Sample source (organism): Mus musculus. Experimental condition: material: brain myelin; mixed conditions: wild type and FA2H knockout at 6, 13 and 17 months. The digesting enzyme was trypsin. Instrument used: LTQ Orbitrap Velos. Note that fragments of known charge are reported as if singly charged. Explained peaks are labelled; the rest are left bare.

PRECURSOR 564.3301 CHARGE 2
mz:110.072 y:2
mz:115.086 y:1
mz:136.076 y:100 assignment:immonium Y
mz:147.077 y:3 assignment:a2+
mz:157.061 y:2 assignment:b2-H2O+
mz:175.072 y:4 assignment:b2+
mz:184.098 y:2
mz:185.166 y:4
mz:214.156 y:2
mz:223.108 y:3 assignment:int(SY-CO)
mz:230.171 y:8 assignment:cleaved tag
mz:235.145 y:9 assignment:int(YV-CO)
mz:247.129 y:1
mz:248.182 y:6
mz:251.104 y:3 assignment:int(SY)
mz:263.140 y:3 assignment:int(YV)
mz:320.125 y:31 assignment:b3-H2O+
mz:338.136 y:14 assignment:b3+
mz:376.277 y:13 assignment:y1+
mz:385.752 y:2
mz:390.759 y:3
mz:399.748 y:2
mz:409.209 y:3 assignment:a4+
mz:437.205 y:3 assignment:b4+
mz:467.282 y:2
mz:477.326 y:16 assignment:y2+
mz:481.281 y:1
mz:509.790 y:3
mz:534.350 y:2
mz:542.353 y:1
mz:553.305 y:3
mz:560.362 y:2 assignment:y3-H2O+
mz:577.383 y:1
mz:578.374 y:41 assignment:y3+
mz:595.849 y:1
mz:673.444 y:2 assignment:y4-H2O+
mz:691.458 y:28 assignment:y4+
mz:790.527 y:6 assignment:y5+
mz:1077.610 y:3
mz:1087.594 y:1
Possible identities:
#1 SSYVITTK[TMT6plex] | firm, 99%
Modifications: a TMT 6/10/11-plex tag on K8 | Precursor error: +1.7 ppm | Intensity explained: 87% | Cleavages seen: 6 of 7 | Protein: Potassium voltage-gated channel, shaker-related subfamily, beta member 3 (Kcnab3, Q8VD73) | Order not shown by the fragments: none